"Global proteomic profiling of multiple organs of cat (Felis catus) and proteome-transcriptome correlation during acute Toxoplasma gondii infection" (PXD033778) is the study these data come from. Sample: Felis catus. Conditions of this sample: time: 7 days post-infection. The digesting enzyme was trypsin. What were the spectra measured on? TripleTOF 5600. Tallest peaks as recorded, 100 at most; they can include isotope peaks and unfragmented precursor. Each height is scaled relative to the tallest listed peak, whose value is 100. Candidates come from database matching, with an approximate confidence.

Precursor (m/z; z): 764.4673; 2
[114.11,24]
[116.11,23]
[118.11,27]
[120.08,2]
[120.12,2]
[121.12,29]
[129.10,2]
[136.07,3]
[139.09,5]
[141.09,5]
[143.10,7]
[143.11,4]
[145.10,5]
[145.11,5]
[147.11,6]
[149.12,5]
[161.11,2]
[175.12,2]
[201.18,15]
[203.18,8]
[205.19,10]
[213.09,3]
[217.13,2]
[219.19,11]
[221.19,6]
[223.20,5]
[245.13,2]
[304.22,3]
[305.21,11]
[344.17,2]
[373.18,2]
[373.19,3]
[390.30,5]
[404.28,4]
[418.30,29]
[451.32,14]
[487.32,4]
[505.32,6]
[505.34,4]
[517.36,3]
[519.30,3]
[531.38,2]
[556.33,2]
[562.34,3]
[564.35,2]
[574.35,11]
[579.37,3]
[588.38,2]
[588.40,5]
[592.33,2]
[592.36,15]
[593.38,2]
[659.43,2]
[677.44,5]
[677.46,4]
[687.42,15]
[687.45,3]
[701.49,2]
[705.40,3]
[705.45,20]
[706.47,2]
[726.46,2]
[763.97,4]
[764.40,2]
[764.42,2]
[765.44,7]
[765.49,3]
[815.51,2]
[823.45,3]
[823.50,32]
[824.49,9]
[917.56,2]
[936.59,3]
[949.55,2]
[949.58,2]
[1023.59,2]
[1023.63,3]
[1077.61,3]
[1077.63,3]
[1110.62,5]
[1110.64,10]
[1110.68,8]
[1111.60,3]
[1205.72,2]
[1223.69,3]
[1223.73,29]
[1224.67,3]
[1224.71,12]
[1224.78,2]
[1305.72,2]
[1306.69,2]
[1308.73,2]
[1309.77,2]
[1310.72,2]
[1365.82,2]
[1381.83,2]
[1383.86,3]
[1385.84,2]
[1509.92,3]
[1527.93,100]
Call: (itraq8)-LSSLPFQK(itraq8)
Chance of being right: 0.99
Bonds covered: 6 of 7
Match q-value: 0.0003
Organism: Felis catus
Annotation: reporter ion 114.11, reporter ion 116.11, reporter ion 118.11, reporter ion 120.12, reporter ion 121.12, cleaved tag 305.21, int PFQ 373.19, a1 390.30, b1 418.30, y1 451.32, b2-H2O 487.32, b2 505.32, y2-NH3 562.34, a3 564.35, b3-H2O 574.35, y2 579.37, b3 592.36, b4-H2O 687.42, b4 705.45, y4 823.50, y5 936.59, b6 949.58, y6 1023.63, b7 1077.63, y7 1110.64, p 1527.93